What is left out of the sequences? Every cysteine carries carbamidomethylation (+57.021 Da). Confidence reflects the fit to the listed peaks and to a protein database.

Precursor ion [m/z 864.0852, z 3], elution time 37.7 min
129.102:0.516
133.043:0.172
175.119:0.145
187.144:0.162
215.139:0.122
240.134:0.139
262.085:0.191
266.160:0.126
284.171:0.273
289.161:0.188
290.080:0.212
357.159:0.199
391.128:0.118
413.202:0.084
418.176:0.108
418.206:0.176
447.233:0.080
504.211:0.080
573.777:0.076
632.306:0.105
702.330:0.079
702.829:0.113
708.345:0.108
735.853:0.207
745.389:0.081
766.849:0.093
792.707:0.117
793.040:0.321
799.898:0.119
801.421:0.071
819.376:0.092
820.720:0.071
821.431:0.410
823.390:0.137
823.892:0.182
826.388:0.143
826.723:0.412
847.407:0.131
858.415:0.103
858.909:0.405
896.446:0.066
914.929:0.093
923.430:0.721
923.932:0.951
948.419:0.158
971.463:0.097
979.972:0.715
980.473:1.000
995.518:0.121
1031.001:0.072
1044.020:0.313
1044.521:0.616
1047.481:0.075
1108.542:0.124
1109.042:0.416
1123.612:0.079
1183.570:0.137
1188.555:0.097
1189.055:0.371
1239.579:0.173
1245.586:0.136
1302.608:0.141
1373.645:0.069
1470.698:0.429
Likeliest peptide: ITCEKIEALEQENSELERENR
Assignment confidence: 99%
Modified residues: only the fixed ones
Mass error: -0.1 ppm
Matched intensity: 61%
Backbone bonds with an ion: 14 of 20
Protein match: Girdin (CCDC88A, Q3V6T2)
Protein positions: 653-673
Precursor neutral mass: 2589.234 Da
Ions assigned:
133.04 imm(C(cam))
175.12 y1
187.14 a2
215.14 b2
289.16 y2
357.16 b3-H2O
391.13 int(TCE)
418.18 int(CEK)
418.21 y3
504.21 b4
573.78 y9++
632.31 b5
702.33 y11++
702.83 y11++ iso1
745.39 b6
766.85 y12++
792.71 y19+++
793.04 y19+++ iso1
823.39 b14++
823.89 b14++ iso1
826.39 y20+++
826.72 y20+++ iso1
858.42 precursor-NH3+++
858.91 y14++
923.43 y15++
923.93 y15++ iso1
971.46 y16-NH3++
979.97 y16++
980.47 y16++ iso1
1044.02 y17++
1044.52 y17++ iso1
1108.54 y18++
1188.56 y19++

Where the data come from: Origin (species): Homo sapiens. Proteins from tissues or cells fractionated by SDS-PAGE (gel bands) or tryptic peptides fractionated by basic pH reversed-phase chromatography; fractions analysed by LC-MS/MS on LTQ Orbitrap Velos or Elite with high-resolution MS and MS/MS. The sample: clinical group: histologically normal; time: fetal; material: testis; extract: basic reversed-phase peptide fractionation; method: basic reversed-phase fractionation, LTQ Orbitrap Elite; fraction: 11. Enzyme: trypsin. The fragments were produced by HCD.